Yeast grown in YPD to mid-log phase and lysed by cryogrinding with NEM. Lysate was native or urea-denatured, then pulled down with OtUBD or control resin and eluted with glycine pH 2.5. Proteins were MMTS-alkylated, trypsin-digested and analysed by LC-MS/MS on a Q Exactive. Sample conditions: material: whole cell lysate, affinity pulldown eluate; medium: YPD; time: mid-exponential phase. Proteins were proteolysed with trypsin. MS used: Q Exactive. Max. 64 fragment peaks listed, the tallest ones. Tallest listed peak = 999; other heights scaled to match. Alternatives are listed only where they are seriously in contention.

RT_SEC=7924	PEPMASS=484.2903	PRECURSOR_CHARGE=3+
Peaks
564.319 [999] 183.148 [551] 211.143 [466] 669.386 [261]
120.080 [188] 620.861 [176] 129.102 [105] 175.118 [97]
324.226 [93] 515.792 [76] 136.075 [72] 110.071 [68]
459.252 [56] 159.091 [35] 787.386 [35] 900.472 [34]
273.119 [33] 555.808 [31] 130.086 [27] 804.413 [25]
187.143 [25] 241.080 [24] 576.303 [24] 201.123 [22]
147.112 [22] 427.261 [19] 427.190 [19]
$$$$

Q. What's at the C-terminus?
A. R, that is, arginine.

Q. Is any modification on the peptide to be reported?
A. No, none to report.

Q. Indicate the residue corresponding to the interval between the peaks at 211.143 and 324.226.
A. The distance between the peaks is 113.083, which fits the residue mass of leucine or isoleucine (L/I), 113.084.

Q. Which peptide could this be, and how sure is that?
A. LPLPLIVEMNRR (very strong, 99%)

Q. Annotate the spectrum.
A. {"y1": 175.118, "a2": 183.148, "b2": 211.143, "b3": 324.226, "y7++": 459.252, "y8++": 515.792, "y9-NH3++": 555.808, "y9++": 564.319, "y4": 576.303, "y10++": 620.861, "y11++": 669.386, "y6-NH3": 787.386, "y6": 804.413, "y7-NH3": 900.472}

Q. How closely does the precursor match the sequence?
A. That is an error of +0.1 ppm, since the calculated m/z is 484.2903.

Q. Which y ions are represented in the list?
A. y1, y4, y6, y7, y8, y9, y10 and y11.

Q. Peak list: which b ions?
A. b2 and b3.